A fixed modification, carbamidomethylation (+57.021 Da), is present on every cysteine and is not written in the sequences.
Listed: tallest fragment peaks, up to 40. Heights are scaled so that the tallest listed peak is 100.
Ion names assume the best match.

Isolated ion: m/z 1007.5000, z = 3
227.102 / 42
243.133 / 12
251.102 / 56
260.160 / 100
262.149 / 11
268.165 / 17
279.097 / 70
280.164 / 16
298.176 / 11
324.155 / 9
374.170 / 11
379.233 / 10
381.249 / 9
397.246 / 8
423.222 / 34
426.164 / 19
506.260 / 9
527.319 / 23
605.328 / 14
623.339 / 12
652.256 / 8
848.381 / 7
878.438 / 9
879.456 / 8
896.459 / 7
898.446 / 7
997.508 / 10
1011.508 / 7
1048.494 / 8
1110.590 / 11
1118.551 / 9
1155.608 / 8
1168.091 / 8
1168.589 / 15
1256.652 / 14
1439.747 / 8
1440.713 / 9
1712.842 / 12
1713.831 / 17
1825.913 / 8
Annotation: 260.160 y2 +LQ, 527.319 y5 +PAV, 1155.608 y11, 1256.652 y12 +T, 279.097 b2 +DY, 426.164 b3 +F, 652.256 b5 +PE, 848.381 b7 +PV, 1048.494 b9 +TV, 243.133 y2-NH3, 251.102 a2, 227.102 PE internal, 268.165 PAV internal, 280.164 PVT-H2O internal, 298.176 PVT internal, 324.155 PEP internal, 374.170 FPE internal, 381.249 PAVL internal, 397.246 PVTV internal, 423.222 PEPV internal, 623.339 PEPVTV internal
Peptide matches: {"DYFPEPVTVSWNSGALTSGVHTFPAVLQ selected as M+1": "85%"}
Cleavages seen: 9 of 27
Neutral mass: 3019.478 Da (M+1 peak)
Order taken from the database: D1-Y2, P4-E5, P6-V7, T8-V9, S10-L16, S18-F23, P24-V26, L27-Q28

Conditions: Taxon: Homo sapiens. Fragment ions were generated by HCD.